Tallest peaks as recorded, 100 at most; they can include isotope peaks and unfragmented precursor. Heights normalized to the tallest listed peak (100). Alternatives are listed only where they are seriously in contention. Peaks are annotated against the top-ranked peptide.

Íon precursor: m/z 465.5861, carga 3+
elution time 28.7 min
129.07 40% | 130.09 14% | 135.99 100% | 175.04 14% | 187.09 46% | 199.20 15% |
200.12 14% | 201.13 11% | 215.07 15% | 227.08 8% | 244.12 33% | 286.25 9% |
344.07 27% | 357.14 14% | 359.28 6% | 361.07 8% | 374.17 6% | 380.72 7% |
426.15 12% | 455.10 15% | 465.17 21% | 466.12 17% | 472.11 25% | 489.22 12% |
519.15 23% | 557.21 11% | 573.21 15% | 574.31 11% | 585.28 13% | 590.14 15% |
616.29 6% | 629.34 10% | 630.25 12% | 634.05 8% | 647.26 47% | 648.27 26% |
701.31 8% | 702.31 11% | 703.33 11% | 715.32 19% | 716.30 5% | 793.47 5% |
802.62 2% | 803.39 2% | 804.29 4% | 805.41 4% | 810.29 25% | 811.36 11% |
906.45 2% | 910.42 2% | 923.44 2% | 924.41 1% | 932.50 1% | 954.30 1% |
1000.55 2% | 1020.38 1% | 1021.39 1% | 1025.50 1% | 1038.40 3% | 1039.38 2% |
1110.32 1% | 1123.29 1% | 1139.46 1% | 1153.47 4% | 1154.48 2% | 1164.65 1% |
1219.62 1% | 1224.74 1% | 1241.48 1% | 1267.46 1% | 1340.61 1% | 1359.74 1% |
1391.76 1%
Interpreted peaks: 489.22 y3, 590.14 y4, 647.26 y5, 810.29 y6, 923.44 y7, 1038.40 y8, 1153.47 y9, 634.05 y10++, 357.14 b3, 472.11 b4, 585.28 b5, 129.07 y1-H2O, 573.21 y4-NH3, 630.25 y5-NH3, 455.10 b4-NH3, 135.99 imm Y, 811.36 y6 13C, 924.41 y7 13C, 1039.38 y8 13C, 1154.48 y9 13C
Best match: KLDDLYGTWRK
ID confidence: high
Mods: none
Chemical formula: C64H99N17O18
Theoretical neutral mass: 1393.7354 Da
Error: +0.8 ppm
Bonds covered: 8 of 10
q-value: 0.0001
Residues whose order the peaks leave open: W9-K11

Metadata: The sample was taken from Xenopus laevis. Conditions of this sample: material: egg extract; extract: biotinylated H3.3 N-terminal tail peptide pull-down, streptavidin beads. Protease used: trypsin. Data were collected with HCD fragmentation on Orbitrap Fusion. Fragments were measured at unit resolution, so match them within 0.5 m/z.